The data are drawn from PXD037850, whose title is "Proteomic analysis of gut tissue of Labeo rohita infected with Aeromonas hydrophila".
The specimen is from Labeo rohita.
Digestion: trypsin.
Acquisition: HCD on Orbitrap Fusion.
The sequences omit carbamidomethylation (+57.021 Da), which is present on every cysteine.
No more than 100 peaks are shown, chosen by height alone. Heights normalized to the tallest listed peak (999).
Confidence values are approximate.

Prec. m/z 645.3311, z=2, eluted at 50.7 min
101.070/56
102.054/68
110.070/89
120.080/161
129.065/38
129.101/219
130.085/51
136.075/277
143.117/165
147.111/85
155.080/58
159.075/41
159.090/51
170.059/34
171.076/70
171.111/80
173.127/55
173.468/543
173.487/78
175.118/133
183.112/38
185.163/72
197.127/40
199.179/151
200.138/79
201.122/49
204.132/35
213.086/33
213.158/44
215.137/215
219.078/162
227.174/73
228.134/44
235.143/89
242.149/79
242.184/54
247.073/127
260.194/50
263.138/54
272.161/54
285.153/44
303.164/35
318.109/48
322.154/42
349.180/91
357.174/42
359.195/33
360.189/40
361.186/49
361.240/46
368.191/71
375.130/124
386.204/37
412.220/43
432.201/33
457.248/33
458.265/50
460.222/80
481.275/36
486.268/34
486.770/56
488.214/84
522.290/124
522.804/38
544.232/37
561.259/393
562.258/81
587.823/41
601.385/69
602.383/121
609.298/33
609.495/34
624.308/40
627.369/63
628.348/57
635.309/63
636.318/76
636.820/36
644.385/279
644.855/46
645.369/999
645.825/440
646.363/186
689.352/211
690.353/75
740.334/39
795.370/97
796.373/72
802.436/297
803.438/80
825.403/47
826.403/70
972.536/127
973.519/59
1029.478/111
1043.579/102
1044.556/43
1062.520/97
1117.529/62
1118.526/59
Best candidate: DMAGLLKPDSSR
Confidence: 99%
Lower-ranked matches: nothing close
Theoretical neutral mass: 1288.6445 Da
Intensity explained: 27%
Bond coverage: 8 of 11
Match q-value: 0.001
From protein: Pyruvate carboxylase, mitochondrial (ROHU_020555, A0A498N5N1)
Cleavage: one end was not made by the enzyme
Order not fixed by the main ion series: D1-M2, P8-D9
Assigned peaks:
- 175.118: y1
- 219.078: a2
- 242.149: int(AGL)
- 247.073: b2
- 318.109: b3
- 349.180: y3
- 375.130: b4
- 458.265: y8 2+
- 460.222: a5
- 486.770: y9 2+
- 488.214: b5
- 522.290: y10 2+
- 544.232: y5-NH3
- 561.259: y5
- 562.258: y5 isotope
- 636.318: precursor-H2O 2+
- 636.820: precursor-H2O 2+ isotope
- 689.352: y6
- 690.353: y6 isotope
- 802.436: y7
- 803.438: y7 isotope
- 972.536: y9
- 1043.579: y10